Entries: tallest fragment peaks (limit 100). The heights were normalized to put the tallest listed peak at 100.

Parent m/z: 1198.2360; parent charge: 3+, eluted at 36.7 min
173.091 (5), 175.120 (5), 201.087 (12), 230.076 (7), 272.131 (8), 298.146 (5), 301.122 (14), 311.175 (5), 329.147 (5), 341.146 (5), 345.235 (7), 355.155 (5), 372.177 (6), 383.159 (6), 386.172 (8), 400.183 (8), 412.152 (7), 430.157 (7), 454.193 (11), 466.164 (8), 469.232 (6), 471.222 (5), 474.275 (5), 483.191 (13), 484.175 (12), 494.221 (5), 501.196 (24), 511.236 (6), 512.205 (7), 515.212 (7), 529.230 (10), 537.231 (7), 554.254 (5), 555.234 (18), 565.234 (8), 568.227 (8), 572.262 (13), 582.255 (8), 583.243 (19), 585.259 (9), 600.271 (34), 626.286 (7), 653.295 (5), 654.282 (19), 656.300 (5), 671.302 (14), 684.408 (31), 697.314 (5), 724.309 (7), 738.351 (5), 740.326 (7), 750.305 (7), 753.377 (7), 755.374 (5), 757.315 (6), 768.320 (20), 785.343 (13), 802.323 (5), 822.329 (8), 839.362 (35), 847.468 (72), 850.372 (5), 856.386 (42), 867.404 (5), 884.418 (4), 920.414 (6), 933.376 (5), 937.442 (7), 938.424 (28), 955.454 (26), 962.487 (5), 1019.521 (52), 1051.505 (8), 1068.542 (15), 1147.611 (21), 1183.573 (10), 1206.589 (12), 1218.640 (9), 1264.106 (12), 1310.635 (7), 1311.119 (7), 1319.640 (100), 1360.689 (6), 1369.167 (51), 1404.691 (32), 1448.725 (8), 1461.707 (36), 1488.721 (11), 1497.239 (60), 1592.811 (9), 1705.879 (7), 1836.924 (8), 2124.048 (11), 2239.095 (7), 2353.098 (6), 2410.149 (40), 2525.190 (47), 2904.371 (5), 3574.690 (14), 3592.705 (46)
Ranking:
1. AEANDVANAVLDGNDC[Propionamide]IMLSGETAKGDYPLEAVR: near certain, 99%
Modifications: propionamide on C16; Calculated mass: 3591.6821 Da; Precursor error: +1.1 ppm; Explained intensity: 76%; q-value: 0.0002; Neutral mass: 3591.686 Da
Fragment matches: 175.120 is y1, 474.275 is y4, 684.408 is y6, 847.468 is y7, 962.487 is y8, 1019.521 is y9, 1147.611 is y10, 1218.640 is y11, 1448.725 is y13, 753.377 is y14++, 1592.811 is y15, 1705.879 is y16, 1836.924 is y17, 2124.048 is y19, 2239.095 is y20, 2353.098 is y21, 2410.149 is y22, 2525.190 is y23, 1319.640 is y24++, 1369.167 is y25++, 1404.691 is y26++, 1461.707 is y27++, 1497.239 is y28++, 201.087 is b2, 386.172 is b4, 501.196 is b5, 600.271 is b6, 671.302 is b7, 785.343 is b8, 856.386 is b9, 955.454 is b10, 1068.542 is b11, 1183.573 is b12, 1488.721 is y14-NH3, 1310.635 is y24-H2O++, 1311.119 is y24-NH3++, 2904.371 is y27-H2O, 483.191 is b5-H2O, 484.175 is b5-NH3, 582.255 is b6-H2O, 583.243 is b6-NH3, 653.295 is b7-H2O, 654.282 is b7-NH3, 768.320 is b8-NH3, 839.362 is b9-NH3, 937.442 is b10-H2O, 938.424 is b10-NH3, 1051.505 is b11-NH3, 173.091 is a2, 3592.705 is precursor, 329.147 is int. NDV, 400.183 is int. ANDV, 430.157 is int. EAND

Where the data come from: This sample is of Dicentrarchus labrax origin. Sample details: run type: pooled QC. Digest: trypsin. MS/MS acquired on TripleTOF 5600.